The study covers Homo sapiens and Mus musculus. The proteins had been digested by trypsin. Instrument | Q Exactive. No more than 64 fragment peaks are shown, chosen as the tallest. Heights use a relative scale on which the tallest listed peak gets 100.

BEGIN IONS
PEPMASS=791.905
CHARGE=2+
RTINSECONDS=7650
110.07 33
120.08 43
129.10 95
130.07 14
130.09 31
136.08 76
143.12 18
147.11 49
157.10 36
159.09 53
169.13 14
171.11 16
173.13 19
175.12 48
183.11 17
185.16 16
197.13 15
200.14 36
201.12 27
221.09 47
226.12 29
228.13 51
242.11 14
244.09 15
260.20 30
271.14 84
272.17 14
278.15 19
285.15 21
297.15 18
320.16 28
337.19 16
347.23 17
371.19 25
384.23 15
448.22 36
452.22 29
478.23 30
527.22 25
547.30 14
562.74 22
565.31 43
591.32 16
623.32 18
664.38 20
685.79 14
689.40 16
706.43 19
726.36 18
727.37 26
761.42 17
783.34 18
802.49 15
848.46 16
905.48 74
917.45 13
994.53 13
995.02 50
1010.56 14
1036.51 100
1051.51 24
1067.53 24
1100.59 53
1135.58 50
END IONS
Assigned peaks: 147.11 is y1; 278.15 is y2; 478.23 is y4; 591.32 is y5; 761.42 is y7; 848.46 is y8; 905.48 is y9; 1036.51 is y10; 1135.58 is y11; 221.09 is b2; 320.16 is b3; 448.22 is b4; 129.10 is y1-18; 130.09 is y1-17; 623.32 is y12-18^2; 285.15 is internal GVQ; 384.23 is internal GVQV; 136.08 is imm(Y)
Possible sequences: {"YGVQVMGSGLLAEMK": 0.99}
Calculated monoisotopic mass: 1581.7895 Da
Matched intensity: 38%
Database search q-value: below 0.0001